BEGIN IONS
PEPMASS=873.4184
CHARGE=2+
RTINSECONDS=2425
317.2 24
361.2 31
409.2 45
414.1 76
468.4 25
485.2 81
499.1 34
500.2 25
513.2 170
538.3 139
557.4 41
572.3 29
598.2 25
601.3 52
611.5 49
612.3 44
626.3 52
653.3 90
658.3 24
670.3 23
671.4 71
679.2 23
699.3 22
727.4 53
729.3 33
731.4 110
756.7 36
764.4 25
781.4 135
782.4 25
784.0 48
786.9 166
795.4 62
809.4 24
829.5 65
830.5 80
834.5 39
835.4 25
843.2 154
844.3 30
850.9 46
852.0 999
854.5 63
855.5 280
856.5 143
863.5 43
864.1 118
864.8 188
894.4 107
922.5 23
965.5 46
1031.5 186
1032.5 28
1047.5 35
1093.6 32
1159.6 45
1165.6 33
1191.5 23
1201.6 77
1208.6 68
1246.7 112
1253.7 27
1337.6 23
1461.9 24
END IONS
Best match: [+43.0058]-LQSQSQHLQDEYAR
Reliability: 0.90
Mods: carbamylation on the N-terminus
Calculated mass: 1744.8129 Da
Error: +5.4 ppm
Share of listed intensity explained: 26%
Protein match: OmpA-like domain-containing protein (BAE27_07260, A0A1E7YMX5)
Position in protein: 107-120
Species: Acidithiobacillus caldus
Order taken from the database: S3-Q4, Y12-R14
Ion assignments:
* 409.2 = y3
* 538.3 = y4
* 653.3 = y5
* 781.4 = y6
* 894.4 = y7
* 1031.5 = y8
* 1159.6 = y9
* 1246.7 = y10
* 731.4 = y12 2+
* 795.4 = y13 2+
* 965.5 = b8
* 1093.6 = b9
* 1208.6 = b10
* 1337.6 = b11
* 764.4 = y6-NH3
* 834.5 = b7-H2O
* 1191.5 = b10-NH3
* 782.4 = y6 M+1
* 1032.5 = y8 M+1

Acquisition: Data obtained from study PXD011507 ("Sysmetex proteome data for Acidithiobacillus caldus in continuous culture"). This one is from Acidithiobacillus caldus. Reference proteome of the acidophilic sulfur-oxidising bacterium Acidithiobacillus caldus grown axenically in continuous culture, part of a biomining project studying planktonic and biofilm cells of single and mixed acidophile cultures on chalcopyrite. Sample conditions: strain: DSM 8584; genome: GCF_000175575.2; setting: axenic continuous culture, 38 °C; medium: Mackintosh basal salt medium with 5 mM potassium tetrathionate, pH 2.0. The proteins had been digested by trypsin. Fragmentation was carried out by CID, with LTQ Orbitrap Elite as the instrument. Fragments were measured at unit resolution, so match them within 0.5 m/z.